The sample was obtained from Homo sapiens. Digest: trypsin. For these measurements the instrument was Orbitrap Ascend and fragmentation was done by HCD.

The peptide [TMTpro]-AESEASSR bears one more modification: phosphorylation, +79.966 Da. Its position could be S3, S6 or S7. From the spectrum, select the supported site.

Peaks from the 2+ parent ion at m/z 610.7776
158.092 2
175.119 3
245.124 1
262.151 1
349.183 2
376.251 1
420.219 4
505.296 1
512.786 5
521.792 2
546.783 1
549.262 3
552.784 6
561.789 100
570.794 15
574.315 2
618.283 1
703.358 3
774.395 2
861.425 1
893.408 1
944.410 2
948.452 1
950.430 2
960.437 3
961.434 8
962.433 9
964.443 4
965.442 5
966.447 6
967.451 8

With the modification at S3, the peptide reads [TMTpro]-AES[Phospho]EASSR. Putting the modification on S3 matches y3 at 349.183, y4 at 420.219 and y5 at 549.262; putting it on S6 does not. Agreement with y3 at 349.183, y4 at 420.219 and y5 at 549.262 is found for S3 but not for S7.

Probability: 0.99
What each peak is:
y1 +R	175.119
y2 +S	262.151
y3 +S	349.183
y4 +A	420.219
y5 +E	549.262
b1 +[TMTpro]-A	376.251
b2 +E	505.296
y1-NH3	158.092
y2-NH3	245.124
y6-H3PO4	618.283
b3-H3PO4	574.315
b4-H3PO4	703.358
b5-H3PO4	774.395
b6-H3PO4	861.425
b7-H3PO4	948.452
precursor-H3PO4^2	561.789